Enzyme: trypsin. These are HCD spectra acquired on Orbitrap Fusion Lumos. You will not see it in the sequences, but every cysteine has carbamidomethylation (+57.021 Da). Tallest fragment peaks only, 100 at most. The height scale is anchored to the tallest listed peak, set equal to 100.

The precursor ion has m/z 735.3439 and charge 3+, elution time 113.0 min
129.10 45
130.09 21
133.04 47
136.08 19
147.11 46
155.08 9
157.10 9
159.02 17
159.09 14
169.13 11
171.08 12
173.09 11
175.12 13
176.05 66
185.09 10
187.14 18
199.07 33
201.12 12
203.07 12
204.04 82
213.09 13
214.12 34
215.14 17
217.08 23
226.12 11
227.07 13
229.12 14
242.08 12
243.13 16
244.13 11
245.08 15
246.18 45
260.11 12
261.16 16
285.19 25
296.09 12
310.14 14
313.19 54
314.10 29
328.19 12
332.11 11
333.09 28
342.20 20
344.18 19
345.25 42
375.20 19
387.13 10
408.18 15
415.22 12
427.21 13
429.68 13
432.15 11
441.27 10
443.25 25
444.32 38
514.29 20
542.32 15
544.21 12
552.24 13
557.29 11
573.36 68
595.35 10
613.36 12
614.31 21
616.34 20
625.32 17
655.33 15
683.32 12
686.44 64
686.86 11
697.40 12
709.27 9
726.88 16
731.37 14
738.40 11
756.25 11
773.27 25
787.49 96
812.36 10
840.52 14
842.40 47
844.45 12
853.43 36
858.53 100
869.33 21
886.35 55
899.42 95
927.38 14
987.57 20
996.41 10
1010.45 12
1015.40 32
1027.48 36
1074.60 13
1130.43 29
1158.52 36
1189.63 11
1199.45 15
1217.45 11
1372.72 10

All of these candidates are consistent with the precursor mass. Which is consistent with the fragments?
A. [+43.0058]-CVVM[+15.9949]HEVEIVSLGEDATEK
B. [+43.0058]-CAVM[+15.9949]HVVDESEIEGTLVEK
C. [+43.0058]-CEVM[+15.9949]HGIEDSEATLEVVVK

Candidate C.

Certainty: 85%
Interpreted peaks:
y1 147.11
y2 246.18
y3 345.25
y4 444.32
y5 573.36
y6 686.44
y7 787.49
y8 858.53
y9 987.57
y10 1074.60
y11 1189.63
b1 204.04
b2 333.09
b3 432.15
b6 773.27
b7 886.35
b8 1015.40
b9 1130.43
b10 1217.45
b12(2+) 709.27
y1-H2O 129.10
y1-NH3 130.09
y8-H2O 840.52
b10-H2O 1199.45
a1 176.05
int(AT-H2O) 155.08
int(AT) 173.09
int(TL-CO) 187.14
int(SE-H2O) 199.07
int(EV-CO) 201.12
int(DS) 203.07
int(TL) 215.14
int(SE) 217.08
int(ED-H2O) 227.07
int(EV) 229.12
int(IE) 243.13
int(ED) 245.08
int(EDS-H2O) 314.10
int(EVV) 328.19
int(EDS) 332.11
int(LEV) 342.20
int(TLE) 344.18
int(EATL) 415.22
int(LEVV) 441.27
int(TLEV) 443.25
immonium C(cam) 133.04